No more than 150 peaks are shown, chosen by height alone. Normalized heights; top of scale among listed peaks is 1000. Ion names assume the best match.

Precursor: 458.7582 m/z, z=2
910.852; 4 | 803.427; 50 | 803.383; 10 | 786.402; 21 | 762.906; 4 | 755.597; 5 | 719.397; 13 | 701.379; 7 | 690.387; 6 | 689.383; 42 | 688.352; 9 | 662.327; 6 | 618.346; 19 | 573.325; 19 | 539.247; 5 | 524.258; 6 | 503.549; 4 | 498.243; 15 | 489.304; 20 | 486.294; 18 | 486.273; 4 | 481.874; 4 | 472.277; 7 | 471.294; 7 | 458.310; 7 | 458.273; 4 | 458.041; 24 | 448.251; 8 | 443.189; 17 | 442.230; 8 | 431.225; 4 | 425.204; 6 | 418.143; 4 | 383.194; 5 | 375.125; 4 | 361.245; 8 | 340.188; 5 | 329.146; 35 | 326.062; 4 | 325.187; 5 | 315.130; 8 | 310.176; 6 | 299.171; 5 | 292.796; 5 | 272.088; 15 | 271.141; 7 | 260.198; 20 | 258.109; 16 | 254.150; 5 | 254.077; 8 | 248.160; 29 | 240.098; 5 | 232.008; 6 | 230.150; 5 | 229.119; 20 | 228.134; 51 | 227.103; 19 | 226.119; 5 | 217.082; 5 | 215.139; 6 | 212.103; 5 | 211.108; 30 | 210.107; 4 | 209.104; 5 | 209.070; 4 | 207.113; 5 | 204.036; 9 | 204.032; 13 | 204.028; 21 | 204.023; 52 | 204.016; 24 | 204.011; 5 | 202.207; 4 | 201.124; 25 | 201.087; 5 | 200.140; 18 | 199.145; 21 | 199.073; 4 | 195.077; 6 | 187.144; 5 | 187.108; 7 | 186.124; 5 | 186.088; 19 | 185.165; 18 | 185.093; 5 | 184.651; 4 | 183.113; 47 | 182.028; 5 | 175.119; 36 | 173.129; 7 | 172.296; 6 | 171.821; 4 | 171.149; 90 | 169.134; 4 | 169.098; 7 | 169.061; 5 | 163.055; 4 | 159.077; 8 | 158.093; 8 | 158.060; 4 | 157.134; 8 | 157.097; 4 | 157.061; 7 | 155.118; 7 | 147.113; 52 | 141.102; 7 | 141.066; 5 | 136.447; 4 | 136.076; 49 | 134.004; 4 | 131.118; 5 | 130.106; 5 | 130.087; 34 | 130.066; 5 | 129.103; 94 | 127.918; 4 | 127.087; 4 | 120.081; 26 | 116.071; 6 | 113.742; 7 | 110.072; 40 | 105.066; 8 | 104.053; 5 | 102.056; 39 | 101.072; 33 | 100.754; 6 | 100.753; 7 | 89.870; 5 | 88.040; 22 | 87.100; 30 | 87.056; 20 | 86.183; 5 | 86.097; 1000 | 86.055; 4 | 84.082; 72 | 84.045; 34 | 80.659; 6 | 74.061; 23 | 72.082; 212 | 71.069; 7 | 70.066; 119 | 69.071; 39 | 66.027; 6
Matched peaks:
- y1, 147.113
- y2, 248.160
- y3, 361.245
- y4, 489.304
- y5, 618.346
- y6, 689.383
- y7, 803.427
- b2, 228.134
- b3, 299.171
- y1-H2O, 129.103
- y1-NH3, 130.087
- y2-H2O, 230.150
- y4-H2O, 471.294
- y4-NH3, 472.277
- y7-NH3, 786.402
- b2-NH3, 211.108
- b5-NH3, 539.247
- a2, 200.140
- int(NA-CO), 158.093
- int(NA), 186.088
- int(IT-CO), 187.144
- int(AE), 201.087
- int(IT), 215.139
- int(EQ-H2O), 240.098
- int(EQ), 258.109
- int(NAE), 315.130
- int(AEQ), 329.146
- int(AEQI), 442.230
- int(NAEQ), 443.189
- immonium T, 74.061
- immonium E-H2O, 84.045
- immonium K-NH3, 84.082
- immonium L/I, 86.097
- immonium N, 87.056
- immonium Q, 101.072
- immonium E, 102.056
- immonium L/I isotope, 87.100
- y1-H2O isotope, 130.106
- y6 isotope, 690.387
Putative peptide: INAEQITK
How sure: 0.99
Mods: none; Mass error: -0.8 ppm; Intensity explained: 57%; Cleavages seen: 7 of 7; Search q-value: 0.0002; Residues the ladder does not order: none

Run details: The enzyme used for digestion was trypsin. Measurements were performed with Q Exactive as the instrument.